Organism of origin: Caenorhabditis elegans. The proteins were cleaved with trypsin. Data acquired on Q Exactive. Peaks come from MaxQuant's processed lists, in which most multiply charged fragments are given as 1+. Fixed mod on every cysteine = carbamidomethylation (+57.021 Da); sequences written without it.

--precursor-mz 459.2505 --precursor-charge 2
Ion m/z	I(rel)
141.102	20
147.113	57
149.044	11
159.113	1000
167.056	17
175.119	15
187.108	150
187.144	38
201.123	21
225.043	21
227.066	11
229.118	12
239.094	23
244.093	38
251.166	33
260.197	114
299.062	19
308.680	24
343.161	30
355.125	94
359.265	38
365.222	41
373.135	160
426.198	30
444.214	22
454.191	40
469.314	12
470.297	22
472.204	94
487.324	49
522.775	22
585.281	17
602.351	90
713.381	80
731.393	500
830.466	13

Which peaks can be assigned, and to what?
- 147.11: y1
- 159.11: a2
- 187.11: b2
- 201.12: int VE-CO
- 229.12: int VE
- 244.09: int DQ
- 260.20: y2
- 343.16: int DQV
- 355.13: int EDQ-H2O
- 359.27: y3
- 373.14: int EDQ
- 469.31: y4-H2O
- 470.30: y4-NH3
- 472.20: int VEDQ
- 487.32: y4
- 602.35: y5
- 713.38: y6-H2O
- 731.39: y6
- 830.47: y7

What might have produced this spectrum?
SVEDQVLK
How sure: 99%
Competing matches: none close

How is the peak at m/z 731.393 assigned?
The peak at m/z 731.393 is assigned to y6, which represents the last 6 residues (EDQVLK), charge 1+.

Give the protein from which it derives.
Guanine nucleotide-binding protein-like 3 homolog (nst-1, Q21086), residues 167 to 174.